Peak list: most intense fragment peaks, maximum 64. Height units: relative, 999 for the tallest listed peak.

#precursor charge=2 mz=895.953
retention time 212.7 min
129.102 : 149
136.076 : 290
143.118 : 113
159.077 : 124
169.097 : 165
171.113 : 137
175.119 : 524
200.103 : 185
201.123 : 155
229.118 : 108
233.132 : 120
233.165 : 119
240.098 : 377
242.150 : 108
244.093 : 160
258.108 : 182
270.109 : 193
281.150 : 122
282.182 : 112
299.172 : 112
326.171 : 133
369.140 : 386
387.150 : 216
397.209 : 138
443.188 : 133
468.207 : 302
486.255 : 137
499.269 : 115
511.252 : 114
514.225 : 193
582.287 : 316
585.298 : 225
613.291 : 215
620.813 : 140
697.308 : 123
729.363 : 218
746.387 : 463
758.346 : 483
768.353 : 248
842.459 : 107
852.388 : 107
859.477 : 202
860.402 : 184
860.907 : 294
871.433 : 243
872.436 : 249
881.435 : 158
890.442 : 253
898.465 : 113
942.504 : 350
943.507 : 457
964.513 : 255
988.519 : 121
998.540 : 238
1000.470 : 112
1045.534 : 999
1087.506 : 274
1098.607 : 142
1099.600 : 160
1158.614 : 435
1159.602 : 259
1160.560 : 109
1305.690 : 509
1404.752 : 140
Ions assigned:
175.12: y1
746.39: y6
859.48: y7
988.52: y8
1158.61: y10
1305.69: y11
1404.75: y12
258.11: b2
387.15: b3
1045.53: b9
729.36: y6-NH3
842.46: y7-NH3
486.26: y8-NH3++
240.10: b2-H2O
369.14: b3-H2O
468.21: b4-H2O
397.21: internal GELP
Rank 1: EQEVFIGELPLMTER
Estimated confidence: confident
Runners-up: n/a
Modifications: none; Molecular formula: C79H127N19O26S; Theoretical neutral mass: 1789.8920 Da; Share of listed intensity explained: 38%; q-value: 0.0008

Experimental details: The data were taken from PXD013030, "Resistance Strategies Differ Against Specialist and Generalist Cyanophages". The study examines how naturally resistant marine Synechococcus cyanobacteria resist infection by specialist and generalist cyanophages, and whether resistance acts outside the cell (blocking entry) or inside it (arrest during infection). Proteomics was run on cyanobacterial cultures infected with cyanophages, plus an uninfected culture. Conditions of this sample: organism: Synechococcus; treatment: cyanophage infection. Protein cleavage by trypsin. Acquisition: HCD on Q Exactive.